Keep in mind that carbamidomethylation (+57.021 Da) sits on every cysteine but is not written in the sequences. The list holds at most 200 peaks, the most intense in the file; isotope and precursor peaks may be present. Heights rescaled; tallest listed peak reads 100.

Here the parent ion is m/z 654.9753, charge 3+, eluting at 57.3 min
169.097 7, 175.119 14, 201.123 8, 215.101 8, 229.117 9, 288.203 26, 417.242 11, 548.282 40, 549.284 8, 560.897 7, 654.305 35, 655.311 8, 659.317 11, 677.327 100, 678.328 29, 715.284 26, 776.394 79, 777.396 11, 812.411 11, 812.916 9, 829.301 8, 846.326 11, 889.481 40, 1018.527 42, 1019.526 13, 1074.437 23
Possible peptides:
* VDAADNEMVELVEMEIR: 99%
Formula: C81H135N21O31S2 | Monoisotopic mass: 1961.9074 Da | Error: -1.7 ppm | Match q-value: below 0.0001 | Source protein: Elongation factor Tu (NEZAVI_LOCUS9284, A0A9P0HDG0) | Species: Nezara viridula | Neutral mass: 1961.904 Da | Residues whose order the peaks leave open: V1-D2, A3-E7
Annotation:
175.119 y1
201.123 VE-CO internal
215.101 b2
229.117 VE internal
288.203 y2
417.242 y3
548.282 y4
549.284 y4 isotope
659.317 y5-H2O
677.327 y5
678.328 y5 isotope
715.284 b7
776.394 y6
777.396 y6 isotope
829.301 b8-NH3
846.326 b8
889.481 y7
1018.527 y8
1019.526 y8 isotope
1074.437 b10

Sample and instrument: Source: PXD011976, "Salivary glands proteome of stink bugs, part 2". Sample: Nezara viridula. Salivary gland proteomes of two phytophagous stink bugs, the invasive brown marmorated stink bug and the native southern green stink bug, were characterised by LC-MS/MS to compare salivary protein functions relevant to plant-insect interactions. This part of the dataset holds the southern green stink bug sample. For digestion, trypsin was used. Instrument | Q Exactive Plus.